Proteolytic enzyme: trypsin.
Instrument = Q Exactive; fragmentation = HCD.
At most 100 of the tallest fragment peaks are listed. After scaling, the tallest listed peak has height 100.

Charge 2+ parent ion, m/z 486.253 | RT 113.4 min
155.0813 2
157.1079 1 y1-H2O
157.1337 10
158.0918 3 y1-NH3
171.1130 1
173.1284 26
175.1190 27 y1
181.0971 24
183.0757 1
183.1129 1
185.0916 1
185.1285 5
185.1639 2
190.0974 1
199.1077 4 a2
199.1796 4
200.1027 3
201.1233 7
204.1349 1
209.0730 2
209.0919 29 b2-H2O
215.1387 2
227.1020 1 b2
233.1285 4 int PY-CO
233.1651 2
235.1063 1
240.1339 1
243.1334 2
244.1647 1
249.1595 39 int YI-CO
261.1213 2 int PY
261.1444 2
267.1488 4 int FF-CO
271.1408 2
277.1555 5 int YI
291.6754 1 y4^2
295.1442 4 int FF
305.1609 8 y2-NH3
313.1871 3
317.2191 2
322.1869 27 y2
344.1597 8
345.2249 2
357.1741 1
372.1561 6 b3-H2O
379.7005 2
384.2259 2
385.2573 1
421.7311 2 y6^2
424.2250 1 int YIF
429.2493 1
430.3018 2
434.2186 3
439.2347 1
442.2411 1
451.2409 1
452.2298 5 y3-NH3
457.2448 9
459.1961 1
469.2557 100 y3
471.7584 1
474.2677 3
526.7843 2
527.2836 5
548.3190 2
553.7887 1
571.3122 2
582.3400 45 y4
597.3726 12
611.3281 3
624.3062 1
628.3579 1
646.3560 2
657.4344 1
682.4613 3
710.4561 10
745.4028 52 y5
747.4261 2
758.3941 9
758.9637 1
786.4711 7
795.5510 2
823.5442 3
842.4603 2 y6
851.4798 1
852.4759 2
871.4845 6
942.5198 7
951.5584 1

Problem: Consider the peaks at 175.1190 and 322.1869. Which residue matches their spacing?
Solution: Here the gap is 147.0679, a match for phenylalanine (F) with its residue mass of 147.0684.

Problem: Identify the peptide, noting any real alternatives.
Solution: EPYIFFR
How sure: 0.99
Lower-ranked matches: none close

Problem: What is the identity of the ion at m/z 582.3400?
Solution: Assignment for m/z 582.3400: y4, i.e. the last 4 residues (IFFR), charge 1+.

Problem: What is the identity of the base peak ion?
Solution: The identity of the m/z 469.2557 peak is y3: the last 3 residues (FFR), charge 1+.